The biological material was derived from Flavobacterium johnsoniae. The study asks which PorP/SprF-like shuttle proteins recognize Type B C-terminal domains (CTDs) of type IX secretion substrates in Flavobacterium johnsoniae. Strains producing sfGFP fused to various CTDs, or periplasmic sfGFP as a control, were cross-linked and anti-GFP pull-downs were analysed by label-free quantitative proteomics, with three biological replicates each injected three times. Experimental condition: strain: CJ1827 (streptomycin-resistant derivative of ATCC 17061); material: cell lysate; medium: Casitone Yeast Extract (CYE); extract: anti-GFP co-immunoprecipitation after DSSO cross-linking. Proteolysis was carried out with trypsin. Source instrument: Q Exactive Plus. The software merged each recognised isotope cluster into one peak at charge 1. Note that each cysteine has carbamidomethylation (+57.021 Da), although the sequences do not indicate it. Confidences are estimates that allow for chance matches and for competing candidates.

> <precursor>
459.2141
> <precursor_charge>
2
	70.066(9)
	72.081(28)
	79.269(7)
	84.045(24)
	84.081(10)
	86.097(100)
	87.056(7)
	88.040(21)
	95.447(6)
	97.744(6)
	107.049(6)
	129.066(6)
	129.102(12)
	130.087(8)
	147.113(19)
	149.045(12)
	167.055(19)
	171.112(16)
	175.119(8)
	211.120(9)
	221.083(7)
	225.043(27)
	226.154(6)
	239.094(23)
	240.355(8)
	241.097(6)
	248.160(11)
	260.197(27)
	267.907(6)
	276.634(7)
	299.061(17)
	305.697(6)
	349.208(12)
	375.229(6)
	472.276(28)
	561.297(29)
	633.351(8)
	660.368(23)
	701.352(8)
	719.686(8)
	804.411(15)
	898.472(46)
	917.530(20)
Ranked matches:
1. ESDNPDLK (99%)
Mods: none
Mass error: -0.2 ppm
Protein: DUF4136 domain-containing protein (SAMN05444388_101793, A0A1M5HBV7)
Position in protein: 79-86
Taxon: Flavobacterium johnsoniae
Ions assigned: y1 147.113; y2 260.197; y4 472.276; y6 701.352; y1-H2O 129.102; y1-NH3 130.087; imm P 70.066; imm E-H2O 84.045; imm K-NH3 84.081; imm L/I 86.097; imm N 87.056; imm D 88.040